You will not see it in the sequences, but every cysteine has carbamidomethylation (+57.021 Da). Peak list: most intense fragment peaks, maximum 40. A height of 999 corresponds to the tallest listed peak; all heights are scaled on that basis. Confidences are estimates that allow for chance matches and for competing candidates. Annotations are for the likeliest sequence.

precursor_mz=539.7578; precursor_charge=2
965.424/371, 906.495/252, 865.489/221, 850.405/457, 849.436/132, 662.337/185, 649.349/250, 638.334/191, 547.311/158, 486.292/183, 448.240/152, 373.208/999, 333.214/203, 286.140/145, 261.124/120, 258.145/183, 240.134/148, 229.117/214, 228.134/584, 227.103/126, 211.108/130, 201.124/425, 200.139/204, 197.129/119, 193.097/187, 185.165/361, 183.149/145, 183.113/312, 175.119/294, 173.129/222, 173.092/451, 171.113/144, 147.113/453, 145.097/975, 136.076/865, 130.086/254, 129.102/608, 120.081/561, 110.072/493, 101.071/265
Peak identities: 147.113 = y1 +K, 333.214 = y3 +SV, 448.240 = y4 +D, 547.311 = y5 +V, 662.337 = y6 +D, 850.405 = y8 +GM, 965.424 = y9 +D, 229.117 = b2 +ID, 286.140 = b3 +G, 129.102 = y1-H2O, 130.086 = y1-NH3, 211.108 = b2-H2O, 201.124 = a2, 258.145 = a3
Peptide: IDGMDVDSVK
Chance of being right: 99%
PTMs: none
Formula: C44H75N11O18S
Matched intensity: 31%
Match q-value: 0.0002
Protein match: DNA-directed RNA polymerase III subunit RPC3 (RPC82, P32349)
Residues: 83-92
Taxon: Saccharomyces cerevisiae
Observed mass: 1077.501 Da
Residues whose order the peaks leave open: S8-V9

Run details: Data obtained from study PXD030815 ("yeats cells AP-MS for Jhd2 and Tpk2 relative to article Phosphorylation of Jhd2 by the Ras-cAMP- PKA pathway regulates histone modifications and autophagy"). Species: Saccharomyces cerevisiae. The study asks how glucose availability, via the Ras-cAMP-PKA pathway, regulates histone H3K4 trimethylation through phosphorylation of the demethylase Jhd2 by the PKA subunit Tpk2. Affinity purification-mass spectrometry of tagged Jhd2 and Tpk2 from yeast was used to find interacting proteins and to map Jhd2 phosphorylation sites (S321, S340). Recorded for this sample: material: affinity-purified protein complexes from cell lysate; medium: YPD rich medium; time: grown to OD600 1.0; extract: anti-FLAG or IgG bead affinity purification, on-bead trypsin digest. Digestion was done with trypsin. Instrument and fragmentation method: Q Exactive HF, HCD.